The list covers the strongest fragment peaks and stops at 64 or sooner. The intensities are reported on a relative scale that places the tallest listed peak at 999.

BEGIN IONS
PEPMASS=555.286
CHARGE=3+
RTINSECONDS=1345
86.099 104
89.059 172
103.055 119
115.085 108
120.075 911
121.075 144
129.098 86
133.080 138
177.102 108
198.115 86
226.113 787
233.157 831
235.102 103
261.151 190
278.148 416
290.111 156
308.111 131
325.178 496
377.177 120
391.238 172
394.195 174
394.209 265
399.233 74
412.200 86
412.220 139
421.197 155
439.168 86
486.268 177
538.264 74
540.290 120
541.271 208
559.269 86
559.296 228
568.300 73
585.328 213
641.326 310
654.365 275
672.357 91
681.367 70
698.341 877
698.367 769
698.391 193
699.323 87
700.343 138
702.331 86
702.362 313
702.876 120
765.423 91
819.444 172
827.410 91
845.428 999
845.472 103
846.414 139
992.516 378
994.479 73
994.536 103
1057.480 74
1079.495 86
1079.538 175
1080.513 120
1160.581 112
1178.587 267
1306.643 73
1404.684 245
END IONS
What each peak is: y3 at 391.238, y5 at 641.326, y6 at 698.367, y7 at 845.428, y9 at 1079.538, y10 at 1178.587, y11 at 1306.643, y12++ at 702.362, b4 at 486.268, b5 at 585.328, b7 at 819.444, y7-H2O at 827.410, y10-H2O at 1160.581, b6-H2O at 654.365, PQVS internal at 412.220, imm(L/I) at 86.099
Assignment: FLPQVSFFGSYIMK
Assignment confidence: toss-up, 50%
Competing matches: FLPQVSFFGSYLMK (toss-up, 50%)
Mass alone cannot separate the I and L versions.
Neutral mass: 1662.836 Da

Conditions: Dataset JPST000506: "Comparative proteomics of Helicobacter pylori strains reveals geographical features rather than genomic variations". The sample: organism: Helicobacter pylori. enzyme=trypsin.